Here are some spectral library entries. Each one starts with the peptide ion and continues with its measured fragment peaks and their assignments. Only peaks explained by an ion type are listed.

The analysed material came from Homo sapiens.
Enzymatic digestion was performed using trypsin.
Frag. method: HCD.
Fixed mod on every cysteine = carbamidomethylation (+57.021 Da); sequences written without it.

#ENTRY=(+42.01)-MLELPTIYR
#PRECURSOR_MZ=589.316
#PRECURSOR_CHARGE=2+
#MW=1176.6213
146.063 | 40 a1 / 174.058 | 43 b1 / 175.118 | 84 y1 / 181.096 | 31 int(PT-18) / 197.128 | 27 int(TI-18) / 199.107 | 16 int(PT) / 215.138 | 153 int(TI) / 243.133 | 596 int(LE) /
287.141 | 396 b2 / 294.180 | 31 int(LPT-18) / 312.191 | 36 int(LPT) / 321.154 | 42 y2-17 / 325.186 | 80 y5^2 / 338.180 | 55 y2 / 356.216 | 17 int(LEL) / 416.183 | 155 b3 /
451.264 | 29 y3 / 552.313 | 64 y4 / 631.353 | 55 y5-18 / 632.341 | 73 y5-17 / 649.364 | 999 y5 / 744.432 | 12 y6-18 / 745.424 | 19 y6-17 / 762.448 | 290 y6 /
873.477 | 32 y7-18 / 891.490 | 143 y7 / 1004.574 | 23 y8
Confidence: 99%

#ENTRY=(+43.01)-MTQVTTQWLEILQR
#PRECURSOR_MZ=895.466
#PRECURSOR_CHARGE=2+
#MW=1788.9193
101.071 | 468 imm(Q) / 147.058 | 246 a1 / 175.119 | 320 y1 / 200.139 | 139 int(QV-28) / 228.134 | 105 int(QV) / 230.113 | 201 int(TQ) / 242.149 | 70 int(LQ) / 243.134 | 57 int(LE) /
248.106 | 465 a2 / 258.090 | 383 b2-18 / 276.101 | 457 b2 / 286.151 | 66 y2-17 / 303.177 | 138 y2 / 311.171 | 71 int(TQV-18) / 329.181 | 88 int(TQV) / 386.149 | 524 b3-18 /
399.235 | 65 y3-17 / 404.159 | 568 b3 / 416.261 | 244 y3 / 429.214 | 60 int(WLE) / 475.233 | 86 a4 / 503.228 | 129 b4 / 529.345 | 263 y4 / 586.262 | 37 b5-18 /
658.388 | 234 y5 / 771.472 | 318 y6 / 957.550 | 500 y7 / 1068.586 | 81 y8-17 / 1085.610 | 354 y8 / 1186.657 | 502 y9 / 1269.693 | 45 y10-18 / 1270.681 | 51 y10-17 /
1287.704 | 999 y10 / 1369.754 | 41 y11-17 / 1386.772 | 367 y11 / 1497.808 | 64 y12-17 / 1514.826 | 115 y12 / 1515.835 | 130 y12 M+1
Confidence: 99%

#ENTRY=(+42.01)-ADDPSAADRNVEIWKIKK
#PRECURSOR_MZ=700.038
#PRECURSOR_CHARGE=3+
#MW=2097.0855
102.055 | 65 imm(E) / 114.055 | 328 b1 / 129.103 | 665 y1-18 / 130.086 | 65 y1-17 / 147.113 | 124 y1 / 159.092 | 50 imm(W) / 229.082 | 373 b2 / 275.208 | 54 y2 /
344.109 | 76 b3 / 581.223 | 37 b6-18 / 585.670 | 458 y15^3 / 694.036 | 54 p-18^3 / 714.920 | 60 y11^2 / 750.438 | 44 y12^2 / 750.942 | 45 y12^2 M+1 / 785.955 | 148 y13^2 /
820.474 | 41 y14-18^2 / 829.472 | 193 y14^2 / 829.977 | 221 y14^2 M+1 / 868.992 | 58 y15-18^2 / 869.490 | 74 y15-17^2 / 878.000 | 999 y15^2 / 993.025 | 45 y17^2
Confidence: 99%